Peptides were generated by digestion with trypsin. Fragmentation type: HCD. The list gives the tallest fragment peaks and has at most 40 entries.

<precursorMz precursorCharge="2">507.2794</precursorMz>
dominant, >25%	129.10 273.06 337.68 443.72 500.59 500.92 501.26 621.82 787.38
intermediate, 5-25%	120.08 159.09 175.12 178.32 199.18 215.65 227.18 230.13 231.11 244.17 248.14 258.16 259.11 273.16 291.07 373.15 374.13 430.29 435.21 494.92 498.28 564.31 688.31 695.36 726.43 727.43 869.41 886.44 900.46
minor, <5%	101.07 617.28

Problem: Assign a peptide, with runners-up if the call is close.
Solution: LLVAEDEPK (0.95)

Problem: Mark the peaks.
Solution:
129.10 y1-H2O
199.18 a2
227.18 b2
244.17 y2
617.28 y5
688.31 y6
787.38 y7
900.46 y8